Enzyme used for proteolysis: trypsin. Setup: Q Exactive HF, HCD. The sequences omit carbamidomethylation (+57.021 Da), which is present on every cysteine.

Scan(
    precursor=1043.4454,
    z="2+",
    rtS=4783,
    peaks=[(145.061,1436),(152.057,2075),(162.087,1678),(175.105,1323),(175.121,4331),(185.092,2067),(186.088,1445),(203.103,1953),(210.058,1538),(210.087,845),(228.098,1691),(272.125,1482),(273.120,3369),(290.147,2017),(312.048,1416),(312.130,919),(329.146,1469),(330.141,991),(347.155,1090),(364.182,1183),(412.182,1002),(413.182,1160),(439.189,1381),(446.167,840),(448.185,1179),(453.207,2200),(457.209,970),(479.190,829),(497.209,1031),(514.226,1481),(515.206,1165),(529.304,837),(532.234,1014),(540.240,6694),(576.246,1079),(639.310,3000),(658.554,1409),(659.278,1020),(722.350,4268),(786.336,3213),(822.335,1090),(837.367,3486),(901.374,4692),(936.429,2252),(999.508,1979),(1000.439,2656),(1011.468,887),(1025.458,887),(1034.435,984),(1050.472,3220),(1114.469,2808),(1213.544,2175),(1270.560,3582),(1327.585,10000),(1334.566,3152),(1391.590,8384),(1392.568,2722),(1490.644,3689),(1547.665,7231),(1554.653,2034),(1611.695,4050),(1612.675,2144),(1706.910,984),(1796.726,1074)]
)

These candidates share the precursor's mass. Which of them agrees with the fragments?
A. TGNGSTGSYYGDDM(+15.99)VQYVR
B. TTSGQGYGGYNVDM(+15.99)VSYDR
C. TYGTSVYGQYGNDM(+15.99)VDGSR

Choose B, TTSGQGYGGYNVDM(+15.99)VSYDR.

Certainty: 99%
Assigned peaks: 145.061 int SG, 175.105 a2, 175.121 y1, 185.092 b2-H2O, 186.088 int GQ, 203.103 b2, 272.125 b3-H2O, 273.120 y2-NH3, 290.147 y2, 329.146 b4-H2O, 330.141 int SGQG, 347.155 b4, 453.207 y3, 457.209 b5-H2O, 497.209 int M(+15.99)VSY, 514.226 b6-H2O, 515.206 b6-NH3, 532.234 b6, 540.240 y4, 639.310 y5, 659.278 y11-NH3^2+, 722.350 y6-CH4SO, 786.336 y6, 837.367 y7-CH4SO, 901.374 y7, 1000.439 y8, 1034.435 prec-H2O^2+, 1114.469 y9, 1213.544 y10-CH4SO, 1270.560 y11-CH4SO, 1327.585 y12-CH4SO, 1334.566 y11, 1391.590 y12, 1490.644 y13-CH4SO, 1547.665 y14-CH4SO, 1554.653 y13, 1611.695 y14, 1796.726 b17